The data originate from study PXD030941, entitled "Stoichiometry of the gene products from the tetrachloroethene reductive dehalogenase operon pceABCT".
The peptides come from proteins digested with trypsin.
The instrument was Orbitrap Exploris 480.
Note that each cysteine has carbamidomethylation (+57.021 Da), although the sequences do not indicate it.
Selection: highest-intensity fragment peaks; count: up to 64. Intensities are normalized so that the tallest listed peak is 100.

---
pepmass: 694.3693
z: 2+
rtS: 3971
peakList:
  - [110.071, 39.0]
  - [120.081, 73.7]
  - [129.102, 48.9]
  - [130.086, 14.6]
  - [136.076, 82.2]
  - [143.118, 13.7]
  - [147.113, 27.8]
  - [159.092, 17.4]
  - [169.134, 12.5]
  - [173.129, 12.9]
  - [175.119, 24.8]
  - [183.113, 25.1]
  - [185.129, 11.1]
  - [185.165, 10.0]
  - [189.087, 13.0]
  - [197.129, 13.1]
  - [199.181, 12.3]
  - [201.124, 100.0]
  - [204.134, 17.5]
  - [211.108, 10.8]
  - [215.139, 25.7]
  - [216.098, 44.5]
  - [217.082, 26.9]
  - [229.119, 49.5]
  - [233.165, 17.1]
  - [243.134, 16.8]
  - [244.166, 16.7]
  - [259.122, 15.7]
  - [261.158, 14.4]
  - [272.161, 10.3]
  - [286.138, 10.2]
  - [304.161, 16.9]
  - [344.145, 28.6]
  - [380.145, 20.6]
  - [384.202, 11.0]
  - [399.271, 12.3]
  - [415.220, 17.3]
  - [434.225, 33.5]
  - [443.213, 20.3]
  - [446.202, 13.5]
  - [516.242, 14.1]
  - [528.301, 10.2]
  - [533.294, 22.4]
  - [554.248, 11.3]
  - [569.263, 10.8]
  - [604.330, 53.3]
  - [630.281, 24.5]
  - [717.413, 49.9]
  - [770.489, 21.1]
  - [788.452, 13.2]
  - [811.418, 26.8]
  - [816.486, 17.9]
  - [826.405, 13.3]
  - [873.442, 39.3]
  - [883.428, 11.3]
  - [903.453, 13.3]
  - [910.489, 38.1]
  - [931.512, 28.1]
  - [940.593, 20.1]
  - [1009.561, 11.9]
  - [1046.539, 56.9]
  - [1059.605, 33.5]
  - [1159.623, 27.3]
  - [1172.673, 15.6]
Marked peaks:
y(1): 147.113
y(2): 204.134
y(4): 434.225
y(5): 533.294
y(6): 604.330
y(7): 717.413
y(8): 816.486
y(9): 931.512
y(10): 1046.539
y(11): 1159.623
b(2): 229.119
y(1)-H2O: 129.102
y(1)-NH3: 130.086
b(2)-H2O: 211.108
b(5)-H2O: 554.248
a(2): 201.124
internal-AVT: 272.161
internal-LDD: 344.145
internal-VLDD: 443.213
Peptide call: EVLDDVIAVTEGK - 99%
Mods: none
Calculated mass: 1386.7242 Da
Explained intensity: 40%
Backbone bonds with an ion: 10 of 12
Precursor neutral mass: 1386.724 Da
Order not fixed by the main ion series: E1-V2, T10-E11